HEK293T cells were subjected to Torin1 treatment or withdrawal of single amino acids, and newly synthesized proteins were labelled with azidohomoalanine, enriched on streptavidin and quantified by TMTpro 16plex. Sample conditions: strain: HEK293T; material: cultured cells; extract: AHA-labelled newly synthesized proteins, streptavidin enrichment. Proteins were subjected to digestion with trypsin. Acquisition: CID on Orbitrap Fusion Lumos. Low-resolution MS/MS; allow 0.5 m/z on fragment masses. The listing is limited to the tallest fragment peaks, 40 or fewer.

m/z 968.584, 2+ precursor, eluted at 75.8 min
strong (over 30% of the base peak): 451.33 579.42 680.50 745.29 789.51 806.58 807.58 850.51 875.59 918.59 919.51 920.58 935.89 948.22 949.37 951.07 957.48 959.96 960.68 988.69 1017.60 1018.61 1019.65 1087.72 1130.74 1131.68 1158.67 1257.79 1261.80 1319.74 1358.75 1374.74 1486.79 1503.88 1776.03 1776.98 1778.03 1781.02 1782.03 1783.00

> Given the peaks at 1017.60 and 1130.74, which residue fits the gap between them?
Gap of 113.14 observed, consistent with residue mass 113.08 for leucine or isoleucine (L/I).

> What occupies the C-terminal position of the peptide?
K (lysine).

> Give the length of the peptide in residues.
Its length is 11 residues.

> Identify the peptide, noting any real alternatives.
  [+304.2071]-ELELEVINLQK[+304.2071] | secure, 99%

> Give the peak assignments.
- y1+, 451.33
- y2+, 579.42
- b4+, 789.51
- y4+, 806.58
- b5+, 918.59
- y5+, 919.51
- y5+ M+1, 920.58
- p-H2O++, 959.96
- b6+, 1017.60
- y6+, 1018.61
- y6+ M+1, 1019.65
- b7+, 1130.74

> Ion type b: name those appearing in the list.
b4, b5, b6 and b7.

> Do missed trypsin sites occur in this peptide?
No.

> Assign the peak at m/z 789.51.
m/z 789.51, ion b4+, the first 4 residues (ELEL), charge 1+.